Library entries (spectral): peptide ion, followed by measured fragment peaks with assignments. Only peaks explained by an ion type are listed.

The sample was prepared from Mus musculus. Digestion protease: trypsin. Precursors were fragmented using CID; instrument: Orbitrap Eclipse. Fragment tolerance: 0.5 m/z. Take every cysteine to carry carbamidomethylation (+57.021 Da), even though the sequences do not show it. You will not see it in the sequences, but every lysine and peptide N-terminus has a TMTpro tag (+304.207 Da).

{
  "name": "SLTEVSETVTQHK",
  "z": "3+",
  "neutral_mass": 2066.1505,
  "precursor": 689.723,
  "peaks": [[294.77,21,"y2++"],[409.41,14,"y4++"],[451.49,62,"y1"],[461.35,13,"b6++"],[509.48,23,"y6++"],[516.92,17,"b7-H2O++"],[567.57,42,"b8-H2O++"],[576.42,24,"b8++"],[588.59,100,"y2"],[606.64,6,"b3"],[617.09,34,"b9-H2O++"],[667.23,19,"y9++"],[676.49,17,"b10++"],[698.55,9,"y3-H2O"],[699.58,17,"y3-NH3"],[735.60,31,"b4"],[809.11,35,"b12++"],[817.78,68,"y4"],[834.61,52,"b5"],[835.57,7,"b5 13C"],[903.66,5,"b6-H2O"],[916.73,7,"y5"],[921.66,15,"b6"],[1017.64,5,"y6"],[1032.68,8,"b7-H2O"],[1050.72,34,"b7"],[1133.71,17,"b8-H2O"],[1151.76,12,"b8"],[1232.83,13,"b9-H2O"],[1250.74,10,"b9"],[1351.81,8,"b10"],[1479.91,7,"b11"]]
}
Confidence: 99%

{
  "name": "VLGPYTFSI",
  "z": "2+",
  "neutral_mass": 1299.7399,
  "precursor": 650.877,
  "peaks": [[404.34,25,"b1"],[517.43,31,"b2"],[574.56,24,"b3"],[630.51,9,"y5"],[641.88,100,"precursor-H2O++"],[784.49,21,"y7"],[834.56,31,"b5"],[897.59,33,"y8"],[917.66,35,"b6-H2O"],[935.78,69,"b6"],[1082.80,70,"b7"],[1151.65,11,"b8-H2O"]]
}
Confidence: 99%

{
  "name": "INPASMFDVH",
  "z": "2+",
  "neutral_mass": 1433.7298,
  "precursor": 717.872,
  "peaks": [[255.16,6,"y2"],[370.28,4,"y3"],[418.50,7,"b1"],[452.49,6,"y8++"],[532.51,23,"b2"],[648.31,6,"y5"],[700.79,10,"b4"],[709.10,25,"precursor-H2O++"],[769.50,15,"b5-H2O"],[787.57,20,"b5"],[900.61,6,"b6-H2O"],[903.46,5,"y8"],[918.64,18,"b6"],[1017.73,7,"y9"],[1065.64,14,"b7"],[1180.68,75,"b8"],[1181.70,3,"b8 13C"],[1251.74,3,"a9"],[1279.73,100,"b9"],[1280.77,6,"b9 13C"]]
}
Confidence: 99%